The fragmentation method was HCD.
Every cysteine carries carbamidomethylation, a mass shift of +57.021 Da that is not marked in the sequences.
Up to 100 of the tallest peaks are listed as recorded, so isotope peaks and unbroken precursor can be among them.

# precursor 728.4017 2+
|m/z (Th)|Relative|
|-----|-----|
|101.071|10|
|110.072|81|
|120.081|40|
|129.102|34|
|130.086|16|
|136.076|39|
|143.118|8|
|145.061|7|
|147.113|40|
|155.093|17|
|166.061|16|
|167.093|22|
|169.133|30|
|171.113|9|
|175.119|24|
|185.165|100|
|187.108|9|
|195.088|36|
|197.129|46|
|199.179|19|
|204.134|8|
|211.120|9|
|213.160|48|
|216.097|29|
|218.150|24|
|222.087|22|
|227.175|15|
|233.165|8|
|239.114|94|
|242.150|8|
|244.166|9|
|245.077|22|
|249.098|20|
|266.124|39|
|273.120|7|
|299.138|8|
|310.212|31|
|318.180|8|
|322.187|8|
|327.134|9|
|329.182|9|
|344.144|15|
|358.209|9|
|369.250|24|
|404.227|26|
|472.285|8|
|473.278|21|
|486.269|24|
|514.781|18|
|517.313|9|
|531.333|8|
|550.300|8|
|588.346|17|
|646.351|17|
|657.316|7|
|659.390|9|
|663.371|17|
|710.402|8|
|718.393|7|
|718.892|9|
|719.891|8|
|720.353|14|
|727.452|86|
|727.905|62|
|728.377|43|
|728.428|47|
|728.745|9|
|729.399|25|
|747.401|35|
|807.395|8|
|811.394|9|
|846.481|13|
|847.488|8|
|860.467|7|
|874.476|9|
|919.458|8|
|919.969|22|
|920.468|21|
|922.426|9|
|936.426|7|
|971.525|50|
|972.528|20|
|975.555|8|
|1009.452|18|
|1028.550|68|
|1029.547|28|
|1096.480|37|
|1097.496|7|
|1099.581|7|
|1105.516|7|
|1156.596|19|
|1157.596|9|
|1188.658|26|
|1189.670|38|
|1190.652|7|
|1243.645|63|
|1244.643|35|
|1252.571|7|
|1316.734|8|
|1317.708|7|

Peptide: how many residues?
Its length is 15 residues.

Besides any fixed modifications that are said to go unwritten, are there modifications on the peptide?
Modifications to report: none.

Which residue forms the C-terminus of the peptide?
That is lysine (K).

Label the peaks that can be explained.
| m/z | ion |
|---|---|
| 147.113 | y1 +K |
| 218.150 | y2 +A |
| 404.227 | y3 +W |
| 517.313 | y4 +L |
| 588.346 | y5 +A |
| 659.390 | y6 +A |
| 874.476 | y8 +SQ |
| 971.525 | y9 +P |
| 486.269 | y9^2 |
| 1028.550 | y10 +G |
| 514.781 | y10^2 |
| 1099.581 | y11 +A |
| 550.300 | y11^2 |
| 1156.596 | y12 +G |
| 1243.645 | y13 +S |
| 213.160 | b2 +LV |
| 129.102 | y1-18 |
| 130.086 | y1-17 |
| 185.165 | a2 |
| 216.097 | SGA internal |
| 273.120 | SGAG internal |
| 101.071 | imm. Q |
| 972.528 | y9 iso1 |
| 1029.547 | y10 iso1 |
| 1157.596 | y12 iso1 |
| 1244.643 | y13 iso1 |

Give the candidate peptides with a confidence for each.
  LVSGAGPSQAALWAK [0.99]

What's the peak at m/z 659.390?
The identity of the m/z 659.390 peak is y6: the last 6 residues (AALWAK), charge 1+.

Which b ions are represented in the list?
b2.

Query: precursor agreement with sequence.
We calculate m/z 728.4014, so the error is +0.5 ppm.

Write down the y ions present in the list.
y1, y2, y3, y4, y5, y6, y8, y9, y10, y11, y12 and y13.